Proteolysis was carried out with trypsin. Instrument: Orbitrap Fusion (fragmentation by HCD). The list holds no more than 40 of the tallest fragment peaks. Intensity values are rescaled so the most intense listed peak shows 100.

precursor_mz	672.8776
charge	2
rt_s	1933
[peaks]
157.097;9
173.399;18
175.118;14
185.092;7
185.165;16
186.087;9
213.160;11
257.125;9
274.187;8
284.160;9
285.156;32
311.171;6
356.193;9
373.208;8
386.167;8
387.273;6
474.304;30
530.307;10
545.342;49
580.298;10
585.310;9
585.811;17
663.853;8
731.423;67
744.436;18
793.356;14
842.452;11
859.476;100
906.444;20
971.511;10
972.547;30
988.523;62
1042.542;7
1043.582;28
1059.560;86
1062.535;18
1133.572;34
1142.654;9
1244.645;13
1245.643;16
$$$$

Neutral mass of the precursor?
Computed: 1343.741 Da. Method: (m/z − 1.00728) × 2.

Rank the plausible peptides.
TTVALDTIINQR (very strong)

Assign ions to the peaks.
y1 = 175.118; y4 = 530.307; y6 = 744.436; y8 = 972.547; y9 = 1043.582; y10 = 1142.654; b4 = 373.208; b2-18 = 185.092; b3-18 = 284.160
Further peaks fit a co-eluting peptide: VGQAEQWASLVR, charge 2, m/z 672.36; its peaks: b2 = 157.097; y2 = 274.187; b3 = 285.156; b4 = 356.193; y3 = 387.273; y4 = 474.304; y5 = 545.342; y6 = 731.423; y7 = 859.476; y8 = 988.523; y9 = 1059.560; y11 = 1244.645